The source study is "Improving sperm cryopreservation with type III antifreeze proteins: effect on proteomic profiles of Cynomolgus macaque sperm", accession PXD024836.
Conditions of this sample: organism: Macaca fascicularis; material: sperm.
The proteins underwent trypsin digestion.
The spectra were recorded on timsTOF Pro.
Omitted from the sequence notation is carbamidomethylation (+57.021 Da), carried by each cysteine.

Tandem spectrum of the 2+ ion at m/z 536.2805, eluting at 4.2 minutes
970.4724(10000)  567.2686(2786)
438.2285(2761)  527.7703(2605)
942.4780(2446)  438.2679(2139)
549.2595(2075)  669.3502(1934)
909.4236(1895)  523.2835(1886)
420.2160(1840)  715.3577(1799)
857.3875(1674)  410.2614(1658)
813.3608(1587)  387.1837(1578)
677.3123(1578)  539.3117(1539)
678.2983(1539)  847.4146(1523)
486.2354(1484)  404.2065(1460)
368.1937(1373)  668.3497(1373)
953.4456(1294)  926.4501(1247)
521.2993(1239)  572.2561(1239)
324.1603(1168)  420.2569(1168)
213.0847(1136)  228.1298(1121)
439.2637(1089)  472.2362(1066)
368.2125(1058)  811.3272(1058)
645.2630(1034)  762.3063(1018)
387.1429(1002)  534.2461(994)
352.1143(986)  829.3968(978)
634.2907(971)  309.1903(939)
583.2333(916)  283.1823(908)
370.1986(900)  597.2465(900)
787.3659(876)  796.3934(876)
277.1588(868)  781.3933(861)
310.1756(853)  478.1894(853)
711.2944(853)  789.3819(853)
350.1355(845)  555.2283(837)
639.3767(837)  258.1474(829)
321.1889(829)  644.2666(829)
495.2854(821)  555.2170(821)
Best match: KLN[Ammonia-loss]VTEQEK
Estimated probability: 25%
Next best: none close
Matched peaks: y3 404.2065 | y5 634.2907 | y8 2+ 472.2362 | b4 438.2679 | b5 539.3117 | b6 668.3497 | y2-H2O 258.1474 | y3-NH3 387.1837 | y6-H2O 715.3577 | y7-NH3 813.3608 | y8-NH3 926.4501 | b3-H2O 321.1889 | b4-H2O 420.2569 | b5-H2O 521.2993 | p-NH3 2+ 527.7703 | EQE internal 387.1429